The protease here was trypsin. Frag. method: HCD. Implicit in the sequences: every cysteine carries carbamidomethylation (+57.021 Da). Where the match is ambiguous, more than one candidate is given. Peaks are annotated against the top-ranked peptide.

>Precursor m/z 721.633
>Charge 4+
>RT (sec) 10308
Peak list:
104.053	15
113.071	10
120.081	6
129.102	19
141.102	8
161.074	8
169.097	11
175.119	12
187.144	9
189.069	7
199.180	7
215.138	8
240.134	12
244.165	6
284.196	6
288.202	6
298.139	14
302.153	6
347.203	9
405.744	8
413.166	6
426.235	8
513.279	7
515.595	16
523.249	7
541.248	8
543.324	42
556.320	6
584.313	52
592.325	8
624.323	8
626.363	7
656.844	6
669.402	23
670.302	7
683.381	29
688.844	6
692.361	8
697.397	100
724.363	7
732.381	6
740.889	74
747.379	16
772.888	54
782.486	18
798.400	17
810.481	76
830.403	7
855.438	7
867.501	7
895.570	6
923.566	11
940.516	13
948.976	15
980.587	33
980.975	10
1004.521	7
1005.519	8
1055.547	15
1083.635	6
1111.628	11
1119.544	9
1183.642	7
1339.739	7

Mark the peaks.
m/z 175.12: y1
m/z 347.20: y3
m/z 543.32: y5
m/z 747.38: y7
m/z 1004.52: y9
m/z 1119.54: y10
m/z 624.32: y11^2
m/z 688.84: y12^2
m/z 724.36: y13^2
m/z 772.89: y14^2
m/z 515.60: y14^3
m/z 830.40: y15^2
m/z 980.98: y18^2
m/z 513.28: b4
m/z 584.31: b5
m/z 697.40: b6
m/z 810.48: b7
m/z 405.74: b7^2
m/z 923.57: b8
m/z 980.59: b9
m/z 1111.63: b10
m/z 556.32: b10^2
m/z 1339.74: b12
m/z 626.36: y6-64
m/z 683.38: y7-64
m/z 940.52: y9-64
m/z 1055.55: y10-64
m/z 1183.64: y11-64
m/z 592.33: y11-64^2
m/z 656.84: y12-64^2
m/z 692.36: y13-64^2
m/z 740.89: y14-64^2
m/z 798.40: y15-64^2
m/z 948.98: y18-64^2
m/z 669.40: a6
m/z 782.49: a7
m/z 895.57: a8
m/z 1083.64: a10
m/z 141.10: int. PA-28
m/z 161.07: int. GM-28
m/z 169.10: int. PA
m/z 189.07: int. GM
m/z 284.20: int. LLG
m/z 298.14: int. PAE
m/z 302.15: int. LGM
m/z 413.17: int. DPAE
m/z 426.24: int. PAEK
m/z 670.30: int. PAEKDE
m/z 104.05: imm M
m/z 1005.52: y9 isotope

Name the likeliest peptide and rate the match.
NRELAILLGMLDPAEKDEKGM(+15.99)PVTAR, probability 99%

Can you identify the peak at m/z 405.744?
The peak at m/z 405.744 is b7^2: the first 7 residues (NRELAIL), charge 2+.

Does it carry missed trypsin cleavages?
3, on the C-terminal side of R2, K16 and K19.

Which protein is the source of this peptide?
Peroxiredoxin-6 (PRDX6, P30041), residues 107 to 132.